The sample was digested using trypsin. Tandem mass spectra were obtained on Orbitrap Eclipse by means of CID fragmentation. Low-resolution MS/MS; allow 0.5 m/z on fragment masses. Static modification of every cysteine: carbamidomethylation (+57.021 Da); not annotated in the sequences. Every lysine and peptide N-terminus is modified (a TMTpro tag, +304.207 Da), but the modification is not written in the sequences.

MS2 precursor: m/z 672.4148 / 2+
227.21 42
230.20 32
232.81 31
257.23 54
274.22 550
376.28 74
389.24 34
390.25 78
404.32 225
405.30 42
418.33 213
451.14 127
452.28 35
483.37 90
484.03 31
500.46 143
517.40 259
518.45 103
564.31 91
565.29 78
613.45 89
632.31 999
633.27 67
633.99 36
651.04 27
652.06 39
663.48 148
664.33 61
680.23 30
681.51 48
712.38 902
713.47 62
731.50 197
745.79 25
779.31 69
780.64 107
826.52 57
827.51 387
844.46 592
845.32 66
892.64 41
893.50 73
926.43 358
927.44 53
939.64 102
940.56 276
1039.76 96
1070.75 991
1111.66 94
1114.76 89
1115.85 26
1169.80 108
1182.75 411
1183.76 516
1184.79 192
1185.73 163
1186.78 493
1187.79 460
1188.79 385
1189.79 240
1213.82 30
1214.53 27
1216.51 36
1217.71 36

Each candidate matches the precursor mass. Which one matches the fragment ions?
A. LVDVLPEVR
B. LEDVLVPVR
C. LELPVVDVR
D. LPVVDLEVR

The answer is A, LVDVLPEVR. Tally of matched b and y ions: 13 for A, 5 for B, 6 for C and 6 for D.

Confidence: 99%
Assignments: 257.23 -> y2-NH3, 274.22 -> y2, 390.25 -> a1, 418.33 -> b1, 483.37 -> y4-NH3, 500.46 -> y4, 517.40 -> b2, 518.45 -> b2 iso1, 613.45 -> y5, 632.31 -> b3, 633.27 -> b3 iso1, 663.48 -> precursor-H2O++, 712.38 -> y6, 731.50 -> b4, 826.52 -> b5-H2O, 827.51 -> y7, 844.46 -> b5, 845.32 -> b5 iso1, 926.43 -> y8, 927.44 -> y8 iso1, 1070.75 -> b7, 1169.80 -> b8